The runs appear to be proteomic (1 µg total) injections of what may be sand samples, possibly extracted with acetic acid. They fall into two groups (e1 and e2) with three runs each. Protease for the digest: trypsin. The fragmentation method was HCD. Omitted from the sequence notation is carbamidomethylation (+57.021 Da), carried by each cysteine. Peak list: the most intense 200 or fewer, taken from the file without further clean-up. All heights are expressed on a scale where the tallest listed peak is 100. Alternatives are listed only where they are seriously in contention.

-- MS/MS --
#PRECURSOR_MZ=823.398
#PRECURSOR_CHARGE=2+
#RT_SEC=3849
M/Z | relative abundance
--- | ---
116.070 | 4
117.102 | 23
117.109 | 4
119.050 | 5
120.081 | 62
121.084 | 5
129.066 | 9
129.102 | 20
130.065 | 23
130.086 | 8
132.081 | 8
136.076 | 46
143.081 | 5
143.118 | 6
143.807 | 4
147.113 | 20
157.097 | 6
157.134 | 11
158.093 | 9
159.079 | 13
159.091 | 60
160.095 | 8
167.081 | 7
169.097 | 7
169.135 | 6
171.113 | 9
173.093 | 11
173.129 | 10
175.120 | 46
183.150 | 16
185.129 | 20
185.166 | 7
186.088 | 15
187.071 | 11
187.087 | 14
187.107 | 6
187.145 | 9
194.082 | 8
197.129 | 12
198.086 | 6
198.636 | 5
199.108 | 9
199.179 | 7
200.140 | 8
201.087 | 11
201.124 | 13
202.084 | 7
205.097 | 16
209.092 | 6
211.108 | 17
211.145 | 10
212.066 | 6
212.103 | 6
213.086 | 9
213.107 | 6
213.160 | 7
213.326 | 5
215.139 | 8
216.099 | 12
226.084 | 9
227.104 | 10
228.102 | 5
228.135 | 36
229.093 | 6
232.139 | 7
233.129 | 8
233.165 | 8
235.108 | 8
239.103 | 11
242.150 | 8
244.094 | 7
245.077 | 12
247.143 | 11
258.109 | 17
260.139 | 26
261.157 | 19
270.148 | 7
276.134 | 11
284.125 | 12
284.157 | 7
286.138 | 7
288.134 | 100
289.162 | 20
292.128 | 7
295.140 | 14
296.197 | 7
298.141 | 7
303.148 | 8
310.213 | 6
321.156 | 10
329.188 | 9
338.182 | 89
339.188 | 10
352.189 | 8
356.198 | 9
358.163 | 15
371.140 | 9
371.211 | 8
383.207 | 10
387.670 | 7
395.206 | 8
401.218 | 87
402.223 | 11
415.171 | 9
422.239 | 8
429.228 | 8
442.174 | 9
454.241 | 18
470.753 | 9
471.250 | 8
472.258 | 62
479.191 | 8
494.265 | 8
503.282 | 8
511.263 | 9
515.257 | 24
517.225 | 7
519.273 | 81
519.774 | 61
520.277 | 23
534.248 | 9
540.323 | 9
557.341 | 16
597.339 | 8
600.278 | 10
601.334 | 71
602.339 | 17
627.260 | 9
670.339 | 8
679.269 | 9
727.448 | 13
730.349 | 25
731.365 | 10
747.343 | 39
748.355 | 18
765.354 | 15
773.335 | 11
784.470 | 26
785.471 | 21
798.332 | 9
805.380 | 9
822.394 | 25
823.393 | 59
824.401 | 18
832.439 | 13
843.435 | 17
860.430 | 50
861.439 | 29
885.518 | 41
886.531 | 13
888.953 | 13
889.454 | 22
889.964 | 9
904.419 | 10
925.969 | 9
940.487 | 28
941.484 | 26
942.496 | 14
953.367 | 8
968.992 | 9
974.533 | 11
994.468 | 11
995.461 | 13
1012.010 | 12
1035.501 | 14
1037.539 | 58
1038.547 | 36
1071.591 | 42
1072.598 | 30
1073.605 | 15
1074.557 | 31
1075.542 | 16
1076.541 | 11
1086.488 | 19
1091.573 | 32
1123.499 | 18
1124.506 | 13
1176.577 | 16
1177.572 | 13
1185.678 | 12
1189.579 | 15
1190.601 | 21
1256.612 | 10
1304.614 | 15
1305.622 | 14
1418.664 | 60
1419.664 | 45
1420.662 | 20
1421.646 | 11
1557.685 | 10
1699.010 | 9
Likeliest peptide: VQNDDTIIFFDYR (prob. 0.99)
Modifications: none | Calculated mass: 1644.7784 Da | Bonds covered: 9 of 12 | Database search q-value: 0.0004 | Residues the ladder does not order: V1-Q2, T6-I7, F10-D11
Annotation: 175.12: y(1); 338.18: y(2); 600.28: y(4); 747.34: y(5); 860.43: y(6); 1074.56: y(8); 1189.58: y(9); 1304.61: y(10); 1418.66: y(11); 228.14: b(2); 158.09: y(1)-17; 321.16: y(2)-17; 765.35: y(12)-17(2+); 211.11: b(2)-17; 1176.58: b(10)-17; 200.14: a(2); 823.39: precursor(2+); 120.08: immonium F; 136.08: immonium Y; 121.08: immonium F+i; 339.19: y(2)+i; 861.44: y(6)+i; 1177.57: b(10)-17+i; 1305.62: y(10)+i; 1419.66: y(11)+i; 1420.66: y(11)+2i